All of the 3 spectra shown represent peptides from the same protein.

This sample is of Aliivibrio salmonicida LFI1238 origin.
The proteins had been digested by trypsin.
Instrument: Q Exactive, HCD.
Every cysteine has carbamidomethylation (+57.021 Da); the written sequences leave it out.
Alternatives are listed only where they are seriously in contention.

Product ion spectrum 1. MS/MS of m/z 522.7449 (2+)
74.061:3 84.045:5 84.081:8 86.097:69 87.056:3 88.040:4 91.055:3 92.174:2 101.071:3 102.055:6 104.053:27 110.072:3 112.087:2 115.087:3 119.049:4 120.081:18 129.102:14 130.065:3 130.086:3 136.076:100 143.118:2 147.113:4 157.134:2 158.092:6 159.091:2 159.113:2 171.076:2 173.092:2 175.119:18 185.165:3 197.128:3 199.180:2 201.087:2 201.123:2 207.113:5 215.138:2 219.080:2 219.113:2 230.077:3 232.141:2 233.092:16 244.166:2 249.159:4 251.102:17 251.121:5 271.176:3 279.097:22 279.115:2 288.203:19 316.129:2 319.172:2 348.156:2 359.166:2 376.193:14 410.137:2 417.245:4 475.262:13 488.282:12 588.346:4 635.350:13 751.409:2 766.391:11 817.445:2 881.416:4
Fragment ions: 175.119 = y_1 +R; 288.203 = y_2 +I; 417.245 = y_3 +E; 488.282 = y_4 +A; 635.350 = y_5 +F; 766.391 = y_6 +M; 881.416 = y_7 +D; 279.097 = b_2 +YD; 410.137 = b_3 +M; 158.092 = y_1-NH3; 271.176 = y_2-NH3; 251.102 = a_2; 173.092 = AE-CO internal; 201.087 = AE internal; 219.113 = FA internal; 251.121 = MF-CO internal; 279.115 = MF internal; 348.156 = FAE internal; 84.045 = imm(E-H2O); 86.097 = imm(L/I); 88.040 = imm(D); 102.055 = imm(E); 104.053 = imm(M); 112.087 = imm(R-NH3); 120.081 = imm(F); 136.076 = imm(Y)
Leading candidate: YDMFAEIR
Confidence: high, 99%
Likely also present: LKDEFAIYIVGSGR/3 at m/z 523.29, with 232.141 = y_2; 319.172 = y_3; 376.193 = y_4; 475.262 = y_5; 588.346 = y_6; 751.409 = y_7; 817.445 = b_7

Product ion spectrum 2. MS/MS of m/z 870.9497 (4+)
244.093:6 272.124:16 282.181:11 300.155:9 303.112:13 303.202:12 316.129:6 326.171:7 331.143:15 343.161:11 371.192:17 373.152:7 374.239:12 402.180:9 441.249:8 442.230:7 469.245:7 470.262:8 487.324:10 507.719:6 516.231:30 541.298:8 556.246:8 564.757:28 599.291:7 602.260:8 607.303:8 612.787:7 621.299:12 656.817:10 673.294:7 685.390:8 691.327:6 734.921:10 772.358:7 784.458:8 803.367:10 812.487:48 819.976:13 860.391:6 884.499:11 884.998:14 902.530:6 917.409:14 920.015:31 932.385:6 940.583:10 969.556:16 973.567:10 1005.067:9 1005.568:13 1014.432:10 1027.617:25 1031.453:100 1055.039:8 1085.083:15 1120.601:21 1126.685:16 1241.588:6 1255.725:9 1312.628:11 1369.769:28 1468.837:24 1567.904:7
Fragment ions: 303.202 = y_3 +GVK; 374.239 = y_4 +A; 487.324 = y_5 +L; 812.487 = y_8 +PEV; 940.583 = y_9 +K; 1027.617 = y_10 +S; 1126.685 = y_11 +V; 1255.725 = y_12 +E; 1369.769 = y_13 +N; 685.390 = y_13++; 1468.837 = y_14 +V; 734.921 = y_14++; 1567.904 = y_15 +V; 784.458 = y_15++; 819.976 = y_16++ +A; 884.499 = y_17++ +E; 920.015 = y_18++ +A; 969.556 = y_19++ +V; 1005.067 = y_20++ +A; 1085.083 = y_21++ +C; 1120.601 = y_22++ +A; 803.367 = b_8; 860.391 = b_9 +G; 917.409 = b_10 +G; 1031.453 = b_11 +N; 516.231 = b_11++; 564.757 = b_12++ +P; 1241.588 = b_13 +L; 621.299 = b_13++; 1312.628 = b_14 +A; 656.817 = b_14++; 772.358 = b_16++ +CA; 1014.432 = b_11-NH3; 507.719 = b_11-NH3++; 556.246 = b_12-NH3++; 612.787 = b_13-NH3++; 244.093 = NE internal; 272.124 = AEA internal; 282.181 = PLA internal; 300.155 = VAE internal; 303.112 = ACA internal; 326.171 = PEV internal; 331.143 = CAV internal; 343.161 = VNE internal; 371.192 = AVAE internal; 402.180 = ACAV internal; 442.230 = VVNE internal; 884.998 = y_17++ isotope; 1005.568 = y_20++ isotope
Leading candidate: VGTHGSTYGGNPLACAVAEAVVNEVSKPEVLAGVK
Confidence: high, 99%

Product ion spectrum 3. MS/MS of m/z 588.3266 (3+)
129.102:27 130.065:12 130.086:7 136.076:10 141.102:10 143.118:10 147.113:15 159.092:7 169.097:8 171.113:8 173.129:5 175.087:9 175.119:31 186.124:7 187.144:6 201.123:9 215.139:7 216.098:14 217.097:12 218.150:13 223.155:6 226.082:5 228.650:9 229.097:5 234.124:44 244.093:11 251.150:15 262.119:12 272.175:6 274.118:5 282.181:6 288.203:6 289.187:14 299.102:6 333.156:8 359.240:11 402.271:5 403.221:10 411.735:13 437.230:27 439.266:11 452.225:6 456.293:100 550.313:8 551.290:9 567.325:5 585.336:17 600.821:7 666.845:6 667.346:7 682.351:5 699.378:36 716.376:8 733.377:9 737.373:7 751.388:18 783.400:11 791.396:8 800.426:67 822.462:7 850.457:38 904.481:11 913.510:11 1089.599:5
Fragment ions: 175.119 = y_1 +R; 288.203 = y_2 +I; 359.240 = y_3 +A; 456.293 = y_4 +P; 228.650 = y_4++; 585.336 = y_5 +E; 699.378 = y_6 +N; 800.426 = y_7 +T; 913.510 = y_8 +L; 437.230 = b_3 +LWH; 550.313 = b_4 +L; 751.388 = b_6 +SN; 850.457 = b_7 +V; 439.266 = y_4-NH3; 567.325 = y_5-H2O; 682.351 = y_6-NH3; 783.400 = y_7-NH3; 733.377 = b_6-H2O; 272.175 = a_2; 822.462 = a_7; 141.102 = PA-CO internal; 169.097 = PA internal; 173.129 = LS-CO internal; 187.144 = LT-CO internal; 201.123 = LS internal; 215.139 = LT internal; 216.098 = TN internal; 223.155 = HL-CO internal; 226.082 = NE-H2O internal; 244.093 = NE internal; 251.150 = HL internal; 282.181 = PAI internal; 452.225 = HLSN internal; 159.092 = imm(W)
Leading candidate: LWHLSNVLTNEPAIR
Confidence: fairly high, 95%
Likely also present: NFAVDQGKLEEMIAAK/3 at m/z 588.64, with 147.113 = y_1; 218.150 = y_2; 262.119 = b_2; 289.187 = y_3; 333.156 = b_3; 402.271 = y_4; 791.396 = y_7; 904.481 = y_8; 1089.599 = y_10

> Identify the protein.
Acetylornithine aminotransferase (aruC, B6EML3).

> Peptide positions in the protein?
LWHLSNVLTNEPAIR (73-87), VGTHGSTYGGNPLACAVAEAVVNEVSKPEVLAGVK (277-311), YDMFAEIR (328-335).

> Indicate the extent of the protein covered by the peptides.
The peptides include 58 of the 404 residues of the protein (14%).